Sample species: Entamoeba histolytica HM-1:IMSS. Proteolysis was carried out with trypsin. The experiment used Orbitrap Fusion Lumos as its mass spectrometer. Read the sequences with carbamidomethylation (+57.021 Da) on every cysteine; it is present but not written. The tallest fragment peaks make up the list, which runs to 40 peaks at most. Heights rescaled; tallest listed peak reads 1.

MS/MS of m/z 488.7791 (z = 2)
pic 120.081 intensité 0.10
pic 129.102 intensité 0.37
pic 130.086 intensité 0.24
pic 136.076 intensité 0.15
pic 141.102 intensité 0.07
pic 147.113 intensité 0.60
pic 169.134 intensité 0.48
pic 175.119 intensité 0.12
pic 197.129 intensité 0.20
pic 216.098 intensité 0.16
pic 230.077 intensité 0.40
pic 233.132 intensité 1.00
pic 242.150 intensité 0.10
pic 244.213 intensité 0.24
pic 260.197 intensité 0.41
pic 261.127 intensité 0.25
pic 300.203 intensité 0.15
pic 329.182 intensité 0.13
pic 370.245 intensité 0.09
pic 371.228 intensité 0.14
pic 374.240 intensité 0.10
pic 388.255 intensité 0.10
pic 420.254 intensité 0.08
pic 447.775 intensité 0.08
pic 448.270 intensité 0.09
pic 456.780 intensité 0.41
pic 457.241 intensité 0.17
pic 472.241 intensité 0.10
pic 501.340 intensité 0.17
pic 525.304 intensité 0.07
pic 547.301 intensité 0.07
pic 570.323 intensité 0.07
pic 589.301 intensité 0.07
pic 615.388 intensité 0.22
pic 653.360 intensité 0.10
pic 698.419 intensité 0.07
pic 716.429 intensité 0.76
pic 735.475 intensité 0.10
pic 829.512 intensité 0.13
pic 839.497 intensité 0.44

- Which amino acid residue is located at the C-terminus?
  K, that is, lysine.

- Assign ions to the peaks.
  [(233.13, "a2"), (716.43, "y6"), (147.11, "y1"), (456.78, "prec-CH4SO(2+)"), (260.20, "y2"), (129.10, "y1-H2O"), (261.13, "b2"), (130.09, "y1-NH3"), (615.39, "y5"), (197.13, "b2-CH4SO"), (457.24, "TNLQ internal"), (501.34, "y4"), (216.10, "TN internal"), (371.23, "y3-NH3"), (329.18, "LTN internal"), (829.51, "y7"), (242.15, "LQ internal"), (388.26, "y3"), (653.36, "b6-CH4SO"), (370.25, "y3-H2O"), (525.30, "b5-CH4SO"), (698.42, "y6-H2O"), (589.30, "b5")]

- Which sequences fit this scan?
  1. M(+15.99)LTNLQIK, 99%

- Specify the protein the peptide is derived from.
  Elongation factor 2 (EHI_166810, B1N306), residues 297 to 304; it is shared, with other genes numbering 2.

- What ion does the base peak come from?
  Peak m/z 233.132 -> a2: the first 2 residues (ML), charge 1+, minus CO.

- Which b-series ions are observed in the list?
  b2 and b5.